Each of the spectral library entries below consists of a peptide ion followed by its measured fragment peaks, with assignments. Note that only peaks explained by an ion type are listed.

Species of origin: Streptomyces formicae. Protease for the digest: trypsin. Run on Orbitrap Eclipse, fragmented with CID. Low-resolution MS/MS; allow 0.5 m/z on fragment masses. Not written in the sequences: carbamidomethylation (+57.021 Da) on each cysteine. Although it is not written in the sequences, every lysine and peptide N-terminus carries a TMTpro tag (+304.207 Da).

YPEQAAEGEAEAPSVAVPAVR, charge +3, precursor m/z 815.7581
442.27[680] = y4, 443.35[158] = y4 isotope, 468.36[86] = b1, 541.37[167] = y5, 542.27[37] = y5 isotope, 612.37[207] = y6, 613.41[37] = y6 isotope, 675.79[103] = b10^2+
711.36[35] = y7, 740.26[294] = b11^2+, 766.95[35] = b12-H2O^2+, 776.31[595] = b12^2+, 780.52[58] = y8-H2O, 895.59[641] = y9, 896.54[420] = y9 isotope, 917.42[37] = b15^2+
953.45[230] = b16^2+, 964.58[37] = b6, 966.57[91] = y10, 1002.97[999] = b17^2+, 1093.58[85] = b7, 1094.47[43] = b7 isotope, 1095.54[68] = y11, 1096.57[29] = y11 isotope
1279.55[39] = b9, 1550.72[57] = b12
Confidence: confident

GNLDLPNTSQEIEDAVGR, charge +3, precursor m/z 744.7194
232.13[320] = y2, 331.19[68] = y3, 517.22[103] = y5, 565.32[93] = b8^2+, 628.27[44] = y6-H2O, 646.37[103] = y6, 659.71[54] = y12^2+, 699.30[104] = y13-H2O^2+
704.37[136] = b4, 708.78[411] = y13^2+, 759.36[62] = y7, 794.35[147] = b12^2+, 817.46[621] = b5, 818.47[359] = b5 isotope, 888.44[73] = y8, 916.44[88] = b14^2+
951.92[321] = b15^2+, 1001.47[999] = b16^2+, 1016.44[53] = y9, 1029.94[82] = b17^2+, 1103.45[41] = y10, 1129.50[56] = b8
Confidence: confident